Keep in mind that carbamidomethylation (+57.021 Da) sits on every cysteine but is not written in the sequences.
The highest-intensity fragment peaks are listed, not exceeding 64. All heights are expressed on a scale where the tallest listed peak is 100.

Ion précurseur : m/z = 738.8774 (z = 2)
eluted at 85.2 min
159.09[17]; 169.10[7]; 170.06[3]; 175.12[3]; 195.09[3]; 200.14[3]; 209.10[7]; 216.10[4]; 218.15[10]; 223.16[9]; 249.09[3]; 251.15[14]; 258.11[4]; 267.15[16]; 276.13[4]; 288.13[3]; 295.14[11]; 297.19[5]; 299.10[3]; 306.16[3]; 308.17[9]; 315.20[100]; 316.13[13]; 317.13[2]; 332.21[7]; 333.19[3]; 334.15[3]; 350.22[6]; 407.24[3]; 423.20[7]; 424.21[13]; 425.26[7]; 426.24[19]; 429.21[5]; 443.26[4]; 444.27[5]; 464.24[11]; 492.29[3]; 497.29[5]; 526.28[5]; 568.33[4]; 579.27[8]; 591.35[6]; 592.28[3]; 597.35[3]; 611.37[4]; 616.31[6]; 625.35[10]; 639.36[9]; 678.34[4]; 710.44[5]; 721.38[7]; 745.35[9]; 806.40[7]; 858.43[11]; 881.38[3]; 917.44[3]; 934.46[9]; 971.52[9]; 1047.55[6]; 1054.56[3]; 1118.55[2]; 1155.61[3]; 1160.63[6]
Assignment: WELLQQVDTSTR picked at isotope +1
P(correct): 0.90
Calculated mass: 1474.7416 Da
Cleavages seen: 8 of 11
Ion assignments:
175.12: y1+
464.24: y4+
579.27: y5+
678.34: y6+
806.40: y7+
934.46: y8+
1047.55: y9+
1160.63: y10+
316.13: b2+
429.21: b3+
917.44: y8-NH3+
288.13: a2+
159.09: imm(W)

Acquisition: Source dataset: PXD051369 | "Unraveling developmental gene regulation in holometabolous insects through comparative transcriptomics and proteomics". Derived from Bombyx mori. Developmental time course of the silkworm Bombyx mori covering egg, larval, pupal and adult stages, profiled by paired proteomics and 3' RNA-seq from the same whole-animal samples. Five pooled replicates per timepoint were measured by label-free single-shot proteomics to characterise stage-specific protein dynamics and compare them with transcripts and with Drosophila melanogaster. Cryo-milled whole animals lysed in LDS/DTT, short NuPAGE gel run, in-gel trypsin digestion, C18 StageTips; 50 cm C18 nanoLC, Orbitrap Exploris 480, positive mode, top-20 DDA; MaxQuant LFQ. Sample details: material: whole animal; time: pupa, day 3 post-pupation; stage: pupa. Digest: trypsin. Fragment spectra were generated by HCD and measured on Orbitrap Exploris 480.